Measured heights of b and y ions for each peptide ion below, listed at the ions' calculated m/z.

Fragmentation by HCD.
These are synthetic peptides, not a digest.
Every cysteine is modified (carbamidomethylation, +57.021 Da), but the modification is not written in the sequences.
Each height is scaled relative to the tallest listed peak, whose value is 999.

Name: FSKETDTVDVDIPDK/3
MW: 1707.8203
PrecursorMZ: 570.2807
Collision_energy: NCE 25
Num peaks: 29
147.113 11 y(1)
235.108 37 b(2)
262.140 9 y(2)
343.690 37 y(6)^2
354.664 27 b(6)^2
359.193 358 y(3)
363.203 10 b(3)
401.203 23 y(7)^2
405.187 137 b(7)^2
450.737 43 y(8)^2
454.722 38 b(8)^2
472.277 132 y(4)
492.245 10 b(4)
512.235 202 b(9)^2
561.769 31 b(10)^2
587.304 380 y(5)
593.293 28 b(5)
619.283 44 b(11)^2
686.372 234 y(6)
708.320 105 b(6)
737.867 22 y(13)^2
781.383 27 y(14)^2
801.399 999 y(7)
809.368 450 b(7)
900.467 67 y(8)
908.436 74 b(8)
1001.515 8 y(9)
1023.463 146 b(9)
1237.558 26 b(11)

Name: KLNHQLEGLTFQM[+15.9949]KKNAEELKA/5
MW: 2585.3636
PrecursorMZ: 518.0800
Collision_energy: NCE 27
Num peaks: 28
218.150 492 y(2)
242.186 342 b(2)
247.148 350 b(4)^2
311.177 640 b(5)^2
331.234 399 y(3)
367.719 462 b(6)^2
432.240 439 b(7)^2
435.899 246 y(11)^3
460.277 302 y(4)
460.751 288 b(8)^2
484.922 409 y(12)^3
493.288 828 b(4)
515.798 277 y(9)^2
517.293 963 b(9)^2
556.299 222 y(14)^3
567.817 749 b(10)^2
575.306 786 y(15)^3
589.316 999 y(10)^2
589.319 999 y(5)
618.321 814 y(16)^3
621.347 386 b(5)
653.345 517 y(11)^2
656.015 301 y(17)^3
660.356 463 y(6)
726.879 618 y(12)^2
777.403 244 y(13)^2
862.456 227 y(15)^2
863.473 222 b(7)

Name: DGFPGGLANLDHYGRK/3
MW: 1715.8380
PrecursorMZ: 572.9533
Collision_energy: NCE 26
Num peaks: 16
147.113 13 y(1)
173.056 19 b(2)
320.124 71 b(3)
330.682 8 y(5)^2
360.235 7 y(3)
523.299 12 y(4)
537.278 17 y(9)^2
593.820 4 y(10)^2
622.331 41 y(11)^2
650.841 123 y(12)^2
660.358 46 y(5)
699.368 999 y(13)^2
775.385 19 y(6)
888.469 5 y(7)
1002.512 7 y(8)
1073.549 15 y(9)

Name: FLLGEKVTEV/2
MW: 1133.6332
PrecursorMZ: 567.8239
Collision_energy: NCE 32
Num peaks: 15
118.086 256 y(1)
261.160 999 b(2)
348.177 33 y(3)
374.244 62 b(3)
437.748 33 y(8)^2
560.308 60 b(5)
575.340 158 y(5)
688.403 41 b(6)
704.383 68 y(6)
761.404 587 y(7)
787.471 111 b(7)
874.488 899 y(8)
888.519 99 b(8)
987.572 90 y(9)
1017.562 120 b(9)

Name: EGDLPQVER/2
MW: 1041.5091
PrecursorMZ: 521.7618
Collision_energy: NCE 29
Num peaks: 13
175.119 39 y(1)
187.071 10 b(2)
302.098 179 b(3)
304.162 56 y(2)
314.674 453 y(5)^2
371.216 32 y(6)^2
403.230 77 y(3)
415.182 15 b(4)
531.289 82 y(4)
628.341 999 y(5)
741.425 52 y(6)
856.452 42 y(7)
913.474 25 y(8)

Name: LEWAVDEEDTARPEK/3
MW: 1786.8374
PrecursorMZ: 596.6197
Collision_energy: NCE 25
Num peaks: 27
147.113 9 y(1)
243.134 293 b(2)
351.201 9 y(6)^2
373.208 25 y(3)
408.714 5 y(7)^2
429.213 43 b(3)
473.235 8 y(8)^2
500.250 32 b(4)
529.309 9 y(4)
537.757 27 y(9)^2
595.270 161 y(10)^2
599.319 8 b(5)
600.346 8 y(5)
644.804 236 y(11)^2
680.323 322 y(12)^2
701.394 21 y(6)
708.326 3 b(12)^2
714.346 2 b(6)
773.363 999 y(13)^2
816.421 15 y(7)
837.884 137 y(14)^2
843.388 3 b(7)
945.464 10 y(8)
1074.506 9 y(9)
1189.533 19 y(10)
1288.602 9 y(11)
1359.639 3 y(12)

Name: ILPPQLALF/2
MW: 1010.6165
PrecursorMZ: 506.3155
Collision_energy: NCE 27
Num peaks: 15
166.086 999 y(1)
227.175 323 b(2)
279.170 381 y(2)
324.228 16 b(3)
350.207 21 y(3)
421.281 7 b(4)
463.292 15 y(4)
549.340 154 b(5)
591.350 6 y(5)
662.424 214 b(6)
688.403 41 y(6)
733.461 941 b(7)
785.456 574 y(7)
846.545 336 b(8)
898.540 5 y(8)

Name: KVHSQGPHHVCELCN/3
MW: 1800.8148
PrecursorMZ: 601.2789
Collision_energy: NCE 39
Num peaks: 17
133.061 999 y(1)
228.171 50 b(2)
293.091 582 y(2)
365.230 154 b(3)
436.230 88 b(8)^2
452.262 36 b(4)
504.760 488 b(9)^2
554.294 376 b(10)^2
580.320 53 b(5)
634.309 386 b(11)^2
637.342 40 b(6)
698.831 764 b(12)^2
755.373 197 b(13)^2
835.388 24 b(14)^2
871.453 271 b(8)
1008.512 76 b(9)
1107.581 67 b(10)

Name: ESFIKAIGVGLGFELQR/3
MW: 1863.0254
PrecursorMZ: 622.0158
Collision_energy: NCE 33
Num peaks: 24
175.119 100 y(1)
217.082 26 b(2)
303.178 72 y(2)
346.690 26 y(5)^2
364.150 46 b(3)
416.262 213 y(3)
431.743 18 y(7)^2
477.234 30 b(4)
501.785 5 b(10)^2
545.304 303 y(4)
605.329 18 b(5)
676.366 42 b(6)
692.373 239 y(5)
694.406 30 y(13)^2
749.394 999 y(6)
789.451 22 b(7)
846.472 73 b(8)
862.478 74 y(7)
919.500 244 y(8)
945.540 19 b(9)
1002.562 114 b(10)
1075.589 38 y(10)
1172.667 16 b(12)
1188.674 6 y(11)